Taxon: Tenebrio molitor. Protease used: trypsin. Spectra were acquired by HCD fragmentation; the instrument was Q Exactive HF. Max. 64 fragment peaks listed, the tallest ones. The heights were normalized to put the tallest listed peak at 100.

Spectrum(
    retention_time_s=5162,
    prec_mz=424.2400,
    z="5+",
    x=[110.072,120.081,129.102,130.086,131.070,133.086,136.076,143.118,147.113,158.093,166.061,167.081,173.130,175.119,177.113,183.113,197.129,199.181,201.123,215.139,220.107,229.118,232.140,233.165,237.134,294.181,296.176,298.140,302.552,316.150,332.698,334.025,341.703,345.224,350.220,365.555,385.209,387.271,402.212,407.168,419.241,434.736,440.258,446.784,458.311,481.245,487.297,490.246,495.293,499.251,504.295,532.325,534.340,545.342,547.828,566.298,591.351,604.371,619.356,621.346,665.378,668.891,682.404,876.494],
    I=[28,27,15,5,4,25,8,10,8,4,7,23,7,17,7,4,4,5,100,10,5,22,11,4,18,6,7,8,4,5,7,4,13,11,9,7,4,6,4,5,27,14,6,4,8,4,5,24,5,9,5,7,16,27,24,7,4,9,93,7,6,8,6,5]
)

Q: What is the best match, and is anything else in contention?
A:
  VHITDKLISLEGEHSIIGR (prob. 0.99)

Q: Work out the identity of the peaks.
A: 175.119 = y1, 232.140 = y2, 345.224 = y3, 458.311 = y4, 545.342 = y5, 682.404 = y6, 341.703 = y6^2+, 434.736 = y8^2+, 499.251 = y9^2+, 237.134 = b2, 350.220 = b3, 566.298 = b5, 504.295 = b9^2+, 158.093 = y1-NH3, 665.378 = y6-NH3, 332.698 = y6-H2O^2+, 490.246 = y9-H2O^2+, 495.293 = b9-H2O^2+, 110.072 = imm. H

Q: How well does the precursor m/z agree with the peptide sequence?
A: Taking 424.2401 as the calculated m/z, the error equals -0.2 ppm.

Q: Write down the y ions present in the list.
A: y1, y2, y3, y4, y5, y6, y8 and y9.